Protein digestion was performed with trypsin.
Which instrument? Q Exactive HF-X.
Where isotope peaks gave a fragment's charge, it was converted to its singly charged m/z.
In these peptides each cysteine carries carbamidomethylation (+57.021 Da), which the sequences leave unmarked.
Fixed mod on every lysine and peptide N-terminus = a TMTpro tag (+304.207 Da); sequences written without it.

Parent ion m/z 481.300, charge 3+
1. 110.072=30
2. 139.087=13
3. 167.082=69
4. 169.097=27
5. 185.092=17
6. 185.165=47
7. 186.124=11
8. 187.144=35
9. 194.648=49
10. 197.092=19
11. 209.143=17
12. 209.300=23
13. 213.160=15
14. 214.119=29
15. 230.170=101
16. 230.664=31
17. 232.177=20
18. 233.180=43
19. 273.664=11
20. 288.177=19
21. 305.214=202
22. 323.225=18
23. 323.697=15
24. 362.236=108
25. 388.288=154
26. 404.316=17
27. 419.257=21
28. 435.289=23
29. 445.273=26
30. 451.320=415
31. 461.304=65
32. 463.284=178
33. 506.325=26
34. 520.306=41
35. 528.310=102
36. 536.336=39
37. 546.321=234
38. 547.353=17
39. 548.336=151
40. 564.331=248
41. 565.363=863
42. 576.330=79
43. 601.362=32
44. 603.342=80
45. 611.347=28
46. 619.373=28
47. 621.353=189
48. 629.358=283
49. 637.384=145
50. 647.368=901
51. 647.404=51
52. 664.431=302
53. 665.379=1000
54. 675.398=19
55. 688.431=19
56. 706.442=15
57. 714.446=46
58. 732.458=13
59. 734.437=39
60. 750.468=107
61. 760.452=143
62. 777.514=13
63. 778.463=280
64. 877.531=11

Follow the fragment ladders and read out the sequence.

Taking the precursor at m/z 481.300 with its charge of 3+, we get a neutral mass of 1440.878 Da.

Series: y; read from: C-terminus; start: water plus a proton (19.018):
y1 451.320: +432.302 = K(+304.21)
y2 565.363: +114.043 = N
y3 664.431: +99.068 = V
y4 777.514: +113.083 = L/I
Between the last y ion and the whole peptide (MH+): 664.37 = an open gap

b series, N-terminal residue first, counted from a proton (1.007):
b1 362.236: +361.229 = G with the terminal +304.21
b2 463.284: +101.048 = T
b3 564.331: +101.047 = T
b4 665.379: +101.048 = T
b5 778.463: +113.084 = L/I
b6 877.531: +99.068 = V
Difference between MH+ less water and the last b ion: 546.34 = maybe K(+304.21) + N; order not shown

The peptide assignment is GTTTIVNK, for which the calculated mass is 1440.880 Da. Telling L from I takes more than these masses.

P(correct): 99%
Fragment matches: 185.17 int IV-CO, 186.12 int VN-CO, 213.16 int IV, 214.12 int VN, 305.21 tag ion, 362.24 b1, 435.29 a2, 445.27 b2-H2O, 451.32 y1, 463.28 b2, 536.34 a3, 546.32 b3-H2O, 547.35 y2-H2O, 548.34 y2-NH3, 564.33 b3, 565.36 y2, 637.38 a4, 647.37 b4-H2O, 647.40 y3-NH3, 664.43 y3, 665.38 b4, 750.47 a5, 760.45 b5-H2O, 777.51 y4, 778.46 b5, 877.53 b6